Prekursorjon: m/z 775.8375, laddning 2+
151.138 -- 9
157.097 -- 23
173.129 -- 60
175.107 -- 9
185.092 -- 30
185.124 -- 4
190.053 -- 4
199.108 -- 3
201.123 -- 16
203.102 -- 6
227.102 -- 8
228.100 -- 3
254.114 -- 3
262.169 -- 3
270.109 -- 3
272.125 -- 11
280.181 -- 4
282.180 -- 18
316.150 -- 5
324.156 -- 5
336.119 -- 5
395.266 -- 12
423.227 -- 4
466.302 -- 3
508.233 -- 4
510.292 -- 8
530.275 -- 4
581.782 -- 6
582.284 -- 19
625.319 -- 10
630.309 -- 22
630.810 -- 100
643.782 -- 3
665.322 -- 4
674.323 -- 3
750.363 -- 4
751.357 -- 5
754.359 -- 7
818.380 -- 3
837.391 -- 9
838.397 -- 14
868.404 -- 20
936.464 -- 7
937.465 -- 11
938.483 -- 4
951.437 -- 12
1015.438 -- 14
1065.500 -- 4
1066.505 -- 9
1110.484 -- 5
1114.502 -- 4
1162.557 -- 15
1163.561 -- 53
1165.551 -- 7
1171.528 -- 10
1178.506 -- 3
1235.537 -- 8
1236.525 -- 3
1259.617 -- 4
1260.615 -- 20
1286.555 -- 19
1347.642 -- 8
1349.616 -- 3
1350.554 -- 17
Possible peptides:
  TVDGYM[Oxidation]NEDDLPR[Label:13C(6)15N(4)]: 99%
Mods: oxidation on M6 and a heavy SILAC label on R13
Theoretical neutral mass: 1549.6594 Da
Share of listed intensity explained: 35%
Precursor neutral mass: 1549.660 Da
Order taken from the database: T1-V2, P12-R13
Identified fragments:
151.138 -- 9 <?>
157.097 -- 23 <?>
173.129 -- 60 <a2>
175.107 -- 9 <?>
185.092 -- 30 <?>
185.124 -- 4 <?>
190.053 -- 4 <?>
199.108 -- 3 <?>
201.123 -- 16 <b2>
203.102 -- 6 <?>
227.102 -- 8 <?>
228.100 -- 3 <?>
254.114 -- 3 <?>
262.169 -- 3 <?>
270.109 -- 3 <?>
272.125 -- 11 <VDG internal>
280.181 -- 4 <?>
282.180 -- 18 <y2>
316.150 -- 5 <b3>
324.156 -- 5 <?>
336.119 -- 5 <DGY internal>
395.266 -- 12 <y3>
423.227 -- 4 <?>
466.302 -- 3 <?>
508.233 -- 4 <?>
510.292 -- 8 <y4>
530.275 -- 4 <?>
581.782 -- 6 <?>
582.284 -- 19 <?>
625.319 -- 10 <y5>
630.309 -- 22 <?>
630.810 -- 100 <?>
643.782 -- 3 <?>
665.322 -- 4 <?>
674.323 -- 3 <?>
750.363 -- 4 <?>
751.357 -- 5 <?>
754.359 -- 7 <y6>
818.380 -- 3 <?>
837.391 -- 9 <?>
838.397 -- 14 <?>
868.404 -- 20 <y7>
936.464 -- 7 <?>
937.465 -- 11 <?>
938.483 -- 4 <?>
951.437 -- 12 <y8-CH4SO>
1015.438 -- 14 <y8>
1065.500 -- 4 <?>
1066.505 -- 9 <?>
1110.484 -- 5 <?>
1114.502 -- 4 <y9-CH4SO>
1162.557 -- 15 <?>
1163.561 -- 53 <?>
1165.551 -- 7 <?>
1171.528 -- 10 <y10-CH4SO>
1178.506 -- 3 <y9>
1235.537 -- 8 <y10>
1236.525 -- 3 <?>
1259.617 -- 4 <?>
1260.615 -- 20 <?>
1286.555 -- 19 <y11-CH4SO>
1347.642 -- 8 <?>
1349.616 -- 3 <?>
1350.554 -- 17 <y11>

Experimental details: Species of origin: Homo sapiens. Sample conditions: strain: HAP1; material: cells; dose: 5 µM; time: 4 hours; extract: diGly (ubiquitin remnant) peptide enrichment. Proteins were subjected to digestion with trypsin. Fragmentation: HCD; instrument: Q Exactive Plus.